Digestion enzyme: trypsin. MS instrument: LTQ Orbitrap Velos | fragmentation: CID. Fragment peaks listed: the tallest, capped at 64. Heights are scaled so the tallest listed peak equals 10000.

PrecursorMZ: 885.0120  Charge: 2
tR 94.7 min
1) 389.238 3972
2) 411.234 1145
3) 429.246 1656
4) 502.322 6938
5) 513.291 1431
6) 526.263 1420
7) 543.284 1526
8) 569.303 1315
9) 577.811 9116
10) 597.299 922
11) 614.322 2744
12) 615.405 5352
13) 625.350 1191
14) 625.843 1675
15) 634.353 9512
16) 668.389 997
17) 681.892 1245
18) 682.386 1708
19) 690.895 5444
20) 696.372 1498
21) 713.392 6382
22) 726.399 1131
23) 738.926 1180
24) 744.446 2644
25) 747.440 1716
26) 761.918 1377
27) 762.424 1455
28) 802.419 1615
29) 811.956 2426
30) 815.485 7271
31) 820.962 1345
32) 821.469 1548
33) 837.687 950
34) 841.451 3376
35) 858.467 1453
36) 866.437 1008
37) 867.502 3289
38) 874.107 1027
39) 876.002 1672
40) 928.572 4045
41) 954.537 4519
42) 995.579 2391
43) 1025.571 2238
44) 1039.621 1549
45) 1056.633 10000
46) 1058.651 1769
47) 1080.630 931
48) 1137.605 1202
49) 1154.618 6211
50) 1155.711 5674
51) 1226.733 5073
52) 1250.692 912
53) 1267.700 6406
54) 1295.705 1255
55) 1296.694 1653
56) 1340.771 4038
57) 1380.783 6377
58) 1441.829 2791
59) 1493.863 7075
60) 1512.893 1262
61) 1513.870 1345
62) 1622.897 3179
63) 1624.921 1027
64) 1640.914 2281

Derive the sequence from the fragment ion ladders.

The precursor has m/z 885.0120 and charge 2+, which gives a neutral mass of 1768.009 Da.

For the y series, read from the C-terminus and start from water plus a proton (19.018):
y? 389.238: +370.220 = residues left unassigned
y? 502.322: +113.084 = L/I
y? 615.405: +113.083 = L/I
y? 744.446: +129.041 = E
y? 815.485: +71.039 = A
y? 928.572: +113.087 = L/I
y? 1056.633: +128.061 = Q
y? 1155.711: +99.078 = V
y? 1226.733: +71.022 = A
y? 1340.771: +114.038 = N
y? 1441.829: +101.058 = T
y? 1640.914: +199.085 = a mass that would fit A + Q
Whole peptide (MH+) minus the last y ion: 128.10 = K

b ladder (N-terminus first), start = proton (1.007):
b? 429.246: +428.239 = residues left unassigned
b? 543.284: +114.038 = N
b? 614.322: +71.038 = A
b? 713.392: +99.070 = V
b? 841.451: +128.059 = Q
b? 954.537: +113.086 = L/I
b? 1025.571: +71.034 = A
b? 1154.618: +129.047 = E
b? 1267.700: +113.082 = L/I
b? 1380.783: +113.083 = L/I
b? 1493.863: +113.080 = L/I
b? 1622.897: +129.034 = E
Delta mass, final b ion to full peptide (MH+ minus water): 128.11 = K

These steps get as far as K[199.085 Da]TNAVQLAELLLEK, leaving the gaps open. L stands for leucine or isoleucine, which have the same mass.

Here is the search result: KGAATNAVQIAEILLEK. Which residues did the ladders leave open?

199.085 Da is GAA, whose residues add up to 199.096.
Its calculated mass is 1768.009 Da, and the precursor gives 1768.009.

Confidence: very strong, 99%
Peaks accounted for:
389.238	y3
411.234	b5-18
429.246	b5
502.322	y4
513.291	b11^2+
526.263	b6-17
543.284	b6
569.303	b12-17^2+
577.811	b12^2+
597.299	b7-17
614.322	b7
615.405	y5
625.350	b13-18^2+
625.843	b13-17^2+
634.353	b13^2+
681.892	b14-18^2+
682.386	b14-17^2+
690.895	b14^2+
696.372	b8-17
713.392	b8
738.926	b15-17^2+
744.446	y6
747.440	b15^2+
811.956	b16^2+
815.485	y7
820.962	y16^2+
821.469	y16^2+ 13C
841.451	b9
876.002	prec-18^2+
928.572	y8
954.537	b10
1025.571	b11
1056.633	y9
1137.605	b12-17
1154.618	b12
1155.711	y10
1226.733	y11
1267.700	b13
1340.771	y12
1380.783	b14
1441.829	y13
1493.863	b15
1622.897	b16
1640.914	y16